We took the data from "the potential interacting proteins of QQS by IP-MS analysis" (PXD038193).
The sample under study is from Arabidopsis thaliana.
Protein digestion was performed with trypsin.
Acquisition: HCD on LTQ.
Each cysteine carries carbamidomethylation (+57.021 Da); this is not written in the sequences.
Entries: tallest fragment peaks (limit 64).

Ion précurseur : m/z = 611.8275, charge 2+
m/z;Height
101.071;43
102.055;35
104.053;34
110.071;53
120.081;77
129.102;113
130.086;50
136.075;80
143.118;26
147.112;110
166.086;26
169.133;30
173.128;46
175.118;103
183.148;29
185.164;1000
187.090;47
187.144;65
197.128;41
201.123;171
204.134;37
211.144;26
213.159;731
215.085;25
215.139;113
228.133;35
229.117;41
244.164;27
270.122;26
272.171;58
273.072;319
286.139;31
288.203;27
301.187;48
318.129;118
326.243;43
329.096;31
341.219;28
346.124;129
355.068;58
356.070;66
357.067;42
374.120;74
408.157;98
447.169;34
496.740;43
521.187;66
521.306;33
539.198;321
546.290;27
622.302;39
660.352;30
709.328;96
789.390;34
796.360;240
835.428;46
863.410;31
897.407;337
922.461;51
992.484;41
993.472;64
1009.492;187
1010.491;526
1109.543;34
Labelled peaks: 175.12: y1 +R | 288.20: y2 +I | 622.30: y5 +CSS | 709.33: y6 +S | 796.36: y7 +S | 897.41: y8 +T | 1010.49: y9 +L | 213.16: b2 +IV | 326.24: b3 +L | 992.48: y9-H2O | 993.47: y9-NH3 | 496.74: y9-H2O++ | 185.16: a2 | 173.13: SI-CO internal | 187.14: LT-CO internal | 197.13: LT-H2O internal | 201.12: SI internal | 215.14: LT internal
Matches:
1) IVLTSSCSSIR: 0.99
Modified residues: only the fixed ones; Chemical formula: C50H91N15O18S; Bonds covered: 7 of 10; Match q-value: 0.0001; Precursor neutral mass: 1221.640 Da; Order not shown by the fragments: I1-V2, C7-S9